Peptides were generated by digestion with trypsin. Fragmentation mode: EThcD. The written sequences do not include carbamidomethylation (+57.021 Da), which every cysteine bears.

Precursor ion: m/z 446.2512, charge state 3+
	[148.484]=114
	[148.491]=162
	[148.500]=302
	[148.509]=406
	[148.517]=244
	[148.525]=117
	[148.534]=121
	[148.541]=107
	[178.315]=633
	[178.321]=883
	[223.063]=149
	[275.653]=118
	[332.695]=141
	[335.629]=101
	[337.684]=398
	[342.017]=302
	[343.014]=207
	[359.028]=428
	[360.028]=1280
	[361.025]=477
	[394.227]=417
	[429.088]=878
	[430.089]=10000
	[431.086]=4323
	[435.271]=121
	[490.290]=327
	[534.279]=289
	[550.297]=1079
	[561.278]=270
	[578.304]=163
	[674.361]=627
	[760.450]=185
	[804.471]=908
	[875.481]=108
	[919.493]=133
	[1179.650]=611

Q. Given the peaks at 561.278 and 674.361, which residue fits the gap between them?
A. Delta = 113.083; match: leucine or isoleucine (L/I) (residue mass 113.084).

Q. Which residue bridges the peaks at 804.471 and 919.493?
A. The step is 115.022; aspartate (D) has residue mass 115.027 and matches it.

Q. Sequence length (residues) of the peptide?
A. 10 residues in total.

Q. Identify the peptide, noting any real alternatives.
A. RFEQLIDIFR
Confidence: 99%
Other possibilities: nothing close

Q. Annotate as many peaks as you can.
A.
m/z 435.271: y3
m/z 550.297: y4
m/z 275.653: y4(2+)
m/z 534.279: z4
m/z 760.450: z6
m/z 561.278: b4
m/z 674.361: b5
m/z 337.684: b5(2+)
m/z 394.227: b6(2+)
m/z 578.304: c4
m/z 804.471: c6
m/z 919.493: c7
m/z 1179.650: c9

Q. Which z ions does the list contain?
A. z4 and z6.

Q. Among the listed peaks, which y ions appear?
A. y3 and y4.

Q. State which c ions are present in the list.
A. c4, c6, c7 and c9.

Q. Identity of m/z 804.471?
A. The peak at m/z 804.471 is c6: the first 6 residues (RFEQLI), charge 1+.